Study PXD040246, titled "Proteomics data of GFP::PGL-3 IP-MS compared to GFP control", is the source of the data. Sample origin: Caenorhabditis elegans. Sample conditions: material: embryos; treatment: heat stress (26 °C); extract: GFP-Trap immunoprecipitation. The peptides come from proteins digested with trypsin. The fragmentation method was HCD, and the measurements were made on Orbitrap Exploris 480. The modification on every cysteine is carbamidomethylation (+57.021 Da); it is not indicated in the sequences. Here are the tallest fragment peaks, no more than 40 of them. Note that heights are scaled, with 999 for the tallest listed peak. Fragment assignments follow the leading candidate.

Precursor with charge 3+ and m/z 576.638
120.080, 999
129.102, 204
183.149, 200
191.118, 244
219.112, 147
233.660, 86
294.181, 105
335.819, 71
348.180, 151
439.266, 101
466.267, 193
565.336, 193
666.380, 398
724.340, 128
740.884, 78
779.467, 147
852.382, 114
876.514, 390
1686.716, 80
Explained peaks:
120.080 → immonium F
666.380 → y6
876.514 → y8
191.118 → a2
129.102 → y1-H2O
565.336 → y5
466.267 → y4
219.112 → b2
779.467 → y7
852.382 → b7
294.181 → y2
Candidates:
- FADKNFEPLTVTAFK 99%
Formula: C82H122N18O23
Share of listed intensity explained: 78%
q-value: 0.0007
Protein match: Endocytosis protein RME-8 (rme-8, G5ED36)
Protein positions: 108-122
Neutral mass: 1726.892 Da